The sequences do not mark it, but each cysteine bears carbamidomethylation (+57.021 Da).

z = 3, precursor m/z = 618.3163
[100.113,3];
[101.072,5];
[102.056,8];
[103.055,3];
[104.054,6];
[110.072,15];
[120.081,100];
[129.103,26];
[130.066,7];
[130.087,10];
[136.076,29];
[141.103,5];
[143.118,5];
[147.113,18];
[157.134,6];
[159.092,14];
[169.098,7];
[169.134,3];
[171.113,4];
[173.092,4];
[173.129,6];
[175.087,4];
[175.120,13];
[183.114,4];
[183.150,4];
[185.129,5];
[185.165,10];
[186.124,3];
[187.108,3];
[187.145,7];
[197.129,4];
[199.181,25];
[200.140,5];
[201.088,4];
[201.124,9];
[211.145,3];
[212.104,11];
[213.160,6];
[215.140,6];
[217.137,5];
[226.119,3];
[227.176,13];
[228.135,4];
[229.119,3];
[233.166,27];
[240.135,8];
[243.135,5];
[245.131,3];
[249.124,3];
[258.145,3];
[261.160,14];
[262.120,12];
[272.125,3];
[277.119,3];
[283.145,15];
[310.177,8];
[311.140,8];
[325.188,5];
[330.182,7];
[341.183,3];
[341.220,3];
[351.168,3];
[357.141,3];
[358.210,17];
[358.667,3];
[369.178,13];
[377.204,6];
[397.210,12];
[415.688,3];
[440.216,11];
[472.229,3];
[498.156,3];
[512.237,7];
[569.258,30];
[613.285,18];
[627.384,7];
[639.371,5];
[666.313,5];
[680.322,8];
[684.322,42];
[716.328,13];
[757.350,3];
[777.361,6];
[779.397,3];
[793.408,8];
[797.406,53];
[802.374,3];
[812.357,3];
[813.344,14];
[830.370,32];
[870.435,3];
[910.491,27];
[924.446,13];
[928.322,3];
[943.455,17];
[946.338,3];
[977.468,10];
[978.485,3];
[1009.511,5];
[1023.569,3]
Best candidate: PAAEAEFNILLATDSYK - 0.99
Monoisotopic mass: 1851.9254 Da
Cleavages seen: 15 of 16
From protein: Nicotinamide phosphoribosyltransferase (NAMPT, P43490)
Protein positions: 3-19
Organism: Homo sapiens
Order not shown by the fragments: P1-A2
Marked peaks: 147.113 [y1] | 310.177 [y2] | 397.210 [y3] | 512.237 [y4] | 613.285 [y5] | 684.322 [y6] | 797.406 [y7] | 910.491 [y8] | 1023.569 [y9] | 169.098 [b2] | 240.135 [b3] | 369.178 [b4] | 440.216 [b5] | 569.258 [b6] | 716.328 [b7] | 830.370 [b8] | 943.455 [b9] | 129.103 [y1-18] | 130.087 [y1-17] | 666.313 [y6-18] | 779.397 [y7-18] | 351.168 [b4-18] | 812.357 [b8-18] | 813.344 [b8-17] | 141.103 [a2] | 341.183 [a4] | 802.374 [a8] | 157.134 [LA-28 internal] | 173.092 [AT internal] | 185.129 [LA internal] | 199.181 [IL-28 internal] | 200.140 [NI-28 internal] | 201.088 [AE internal] | 227.176 [IL internal] | 228.135 [NI internal] | 249.124 [EF-28 internal] | 262.120 [FN internal] | 272.125 [AAE internal] | 277.119 [EF internal] | 341.220 [NIL internal] | 102.056 [Imm-E] | 120.081 [Imm-F] | 136.076 [Imm-Y]

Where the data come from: Organism: Homo sapiens. Sample conditions: material: bladder tissue; method: LC-MS/MS, Q Exactive HF. Fragmentation was carried out by HCD.